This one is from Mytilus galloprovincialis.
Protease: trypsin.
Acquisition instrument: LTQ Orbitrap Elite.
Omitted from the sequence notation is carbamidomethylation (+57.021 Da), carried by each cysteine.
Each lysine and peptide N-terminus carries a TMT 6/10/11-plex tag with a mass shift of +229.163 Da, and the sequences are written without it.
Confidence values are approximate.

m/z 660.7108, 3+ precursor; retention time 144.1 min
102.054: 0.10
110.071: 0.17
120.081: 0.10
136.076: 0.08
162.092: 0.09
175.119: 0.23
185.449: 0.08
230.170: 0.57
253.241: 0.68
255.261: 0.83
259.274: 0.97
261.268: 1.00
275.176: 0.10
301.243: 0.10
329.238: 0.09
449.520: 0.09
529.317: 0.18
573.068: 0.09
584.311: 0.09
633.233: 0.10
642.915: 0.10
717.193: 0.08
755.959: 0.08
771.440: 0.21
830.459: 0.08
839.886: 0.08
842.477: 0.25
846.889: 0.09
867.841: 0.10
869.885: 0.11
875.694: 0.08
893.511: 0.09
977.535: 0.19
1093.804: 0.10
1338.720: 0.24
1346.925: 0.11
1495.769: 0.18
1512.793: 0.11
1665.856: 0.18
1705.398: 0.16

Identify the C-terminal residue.
The residue is arginine (R).

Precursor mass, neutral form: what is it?
1979.111 Da [(m/z − 1.00728) × 3].

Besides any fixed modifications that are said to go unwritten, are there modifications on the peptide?
None.

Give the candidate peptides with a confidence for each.
VAELEAEVSQYKR (prob. 99%)

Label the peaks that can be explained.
{"102.05": "immonium E", "136.08": "immonium Y", "175.12": "y1", "230.17": "tag ion", "301.24": "a1", "329.24": "b1", "529.32": "b3", "771.44": "b5", "842.48": "b6", "1338.72": "y9"}

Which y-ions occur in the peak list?
y1 and y9.

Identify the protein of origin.
NF-kappa-B essential modulator NEMO CC2-LZ domain-containing protein (MGAL_10B023700, A0A8B6EDB2), residues 395 to 407.

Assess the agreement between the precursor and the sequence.
The calculated value is m/z 660.7104, and the resulting error is +0.6 ppm.